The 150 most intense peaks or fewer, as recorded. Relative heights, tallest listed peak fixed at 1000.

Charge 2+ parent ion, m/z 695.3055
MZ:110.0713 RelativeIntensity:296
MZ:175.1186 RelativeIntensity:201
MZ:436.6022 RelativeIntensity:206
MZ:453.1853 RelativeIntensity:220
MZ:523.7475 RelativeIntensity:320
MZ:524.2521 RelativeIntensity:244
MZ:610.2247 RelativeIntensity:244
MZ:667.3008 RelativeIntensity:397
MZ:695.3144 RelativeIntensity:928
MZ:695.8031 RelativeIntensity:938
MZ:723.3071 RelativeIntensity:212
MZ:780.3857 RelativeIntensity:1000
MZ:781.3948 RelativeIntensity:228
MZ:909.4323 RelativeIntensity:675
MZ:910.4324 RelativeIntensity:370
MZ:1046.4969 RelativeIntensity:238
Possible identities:
- GGNDHEIFESER (highly likely, 90%)
Mods: none | Monoisotopic mass: 1388.5957 Da | Error: +0.6 ppm | Cleavages seen: 5 of 11 | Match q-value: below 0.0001 | Source protein: Phosphomannomutase (CHLRE_14g626900v5, A0A2K3CYC9) | Species: Chlamydomonas reinhardtii | Measured neutral mass: 1388.596 Da | Order not fixed by the main ion series: G1-D4, F8-E11
Peak identities: 175.1186 is y1+; 667.3008 is y5+; 780.3857 is y6+; 909.4323 is y7+; 1046.4969 is y8+; 523.7475 is y8++; 610.2247 is b6+; 723.3071 is b7+; 695.3144 is a7+; 110.0713 is immonium H; 524.2521 is y8++ 13C; 781.3948 is y6+ 13C; 910.4324 is y7+ 13C

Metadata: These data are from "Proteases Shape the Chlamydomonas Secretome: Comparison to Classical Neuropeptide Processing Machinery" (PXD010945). Species of origin: Chlamydomonas reinhardtii. Peptides were produced with trypsin as the protease. MS/MS acquired on Orbitrap Fusion.